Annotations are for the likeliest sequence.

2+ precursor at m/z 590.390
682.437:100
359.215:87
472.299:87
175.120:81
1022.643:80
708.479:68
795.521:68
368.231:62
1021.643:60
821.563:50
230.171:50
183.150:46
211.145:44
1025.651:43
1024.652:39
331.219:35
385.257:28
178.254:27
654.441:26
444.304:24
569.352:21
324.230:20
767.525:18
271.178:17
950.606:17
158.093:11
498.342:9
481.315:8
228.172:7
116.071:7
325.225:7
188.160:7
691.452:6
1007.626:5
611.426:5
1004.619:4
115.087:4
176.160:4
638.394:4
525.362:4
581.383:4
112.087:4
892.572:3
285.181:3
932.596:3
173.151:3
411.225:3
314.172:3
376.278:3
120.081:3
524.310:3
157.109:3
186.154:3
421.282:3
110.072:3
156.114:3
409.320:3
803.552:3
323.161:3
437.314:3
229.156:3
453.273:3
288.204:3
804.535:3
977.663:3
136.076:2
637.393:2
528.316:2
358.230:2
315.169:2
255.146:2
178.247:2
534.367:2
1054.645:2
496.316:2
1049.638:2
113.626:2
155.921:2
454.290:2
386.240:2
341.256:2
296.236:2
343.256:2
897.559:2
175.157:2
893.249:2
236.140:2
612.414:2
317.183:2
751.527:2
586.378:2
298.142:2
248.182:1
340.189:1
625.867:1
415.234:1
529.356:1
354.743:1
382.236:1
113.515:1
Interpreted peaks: 112.087: immonium R-17 | 157.109: y1-18 | 158.093: y1-17 | 175.120: y1 | 183.150: int(LP-28) | 211.145: int(LP) | 230.171: tag ion | 271.178: y2-17 | 288.204: y2 | 324.230: int(LPL) | 331.219: a1 | 354.743: y6^2 | 359.215: b1 | 368.231: y3-17 | 385.257: y3 | 421.282: int(PLLP) | 437.314: int(LPLL) | 444.304: a2 | 454.290: b2-18 | 472.299: b2 | 481.315: y4-17 | 498.342: y4 | 534.367: int(PLLPL) | 569.352: b3 | 581.383: parent-18^2 | 611.426: y5 | 654.441: a4 | 682.437: b4 | 691.452: y6-17 | 708.479: y6 | 767.525: a5 | 795.521: b5 | 804.535: y7-17 | 821.563: y7 | 892.572: b6
Top candidate: [+229.1629]-ELPLLPLR
Estimated confidence: 99%
Modified residues: a TMT 6/10/11-plex tag on the N-terminus
Elemental formula: C53[13C]4H99N12[15N]O13
Theoretical neutral mass: 1178.7590 Da
Matched intensity: 70%
Source protein: Lon protease (lon, B8FVH1)
Protein positions: 6-13
Species: Desulfitobacterium hafniense
Observed mass: 1178.765 Da
Residues whose order the peaks leave open: none

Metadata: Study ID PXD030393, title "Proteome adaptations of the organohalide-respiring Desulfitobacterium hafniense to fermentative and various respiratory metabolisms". Organism of origin: Desulfitobacterium hafniense DCB-2. Recorded for this sample: strain: DCB-2; material: cells; extract: OFF-Gel peptide fraction; fraction: 05. Enzyme: trypsin. Acquired on Orbitrap Fusion Lumos with HCD.